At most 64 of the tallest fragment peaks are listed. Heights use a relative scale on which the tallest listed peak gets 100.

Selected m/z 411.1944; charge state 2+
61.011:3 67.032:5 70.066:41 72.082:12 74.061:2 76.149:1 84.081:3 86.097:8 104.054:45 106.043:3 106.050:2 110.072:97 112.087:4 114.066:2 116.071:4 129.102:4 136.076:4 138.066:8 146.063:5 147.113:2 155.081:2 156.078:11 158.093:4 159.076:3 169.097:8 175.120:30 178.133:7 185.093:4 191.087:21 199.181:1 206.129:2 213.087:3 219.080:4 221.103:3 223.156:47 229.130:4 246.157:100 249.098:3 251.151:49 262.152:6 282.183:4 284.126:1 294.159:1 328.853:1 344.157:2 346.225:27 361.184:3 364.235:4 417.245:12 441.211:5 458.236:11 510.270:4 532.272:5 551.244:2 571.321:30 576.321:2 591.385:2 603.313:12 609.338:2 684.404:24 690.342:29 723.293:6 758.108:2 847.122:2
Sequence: MSADLER
P(correct): 90%
Next best: MSADIER [5%]
These differ only by I and L, which have the same mass.
PTMs: none; Elemental formula: C32H56N10O13S; Precursor mass error: -0.8 ppm; Matched intensity: 23%; Bonds covered: 5 of 6; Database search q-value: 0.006; Observed mass: 820.374 Da; Order taken from the database: L5-E6
Annotated peaks, assuming the first:
ion	m/z
y1	175.12
y3	417.25
y4	532.27
y5	603.31
y6	690.34
b2	219.08
y1-NH3	158.09
a2	191.09
imm L/I	86.10
imm M	104.05
imm R-NH3	112.09

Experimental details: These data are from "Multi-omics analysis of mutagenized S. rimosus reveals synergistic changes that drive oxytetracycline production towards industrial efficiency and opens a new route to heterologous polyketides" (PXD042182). Sampled organism(s): Streptomyces rimosus subsp. rimosus. Conditions of this sample: material: cells. The peptides result from digestion with trypsin. Instrument | Q Exactive HF. The software merged each recognised isotope cluster into one peak at charge 1.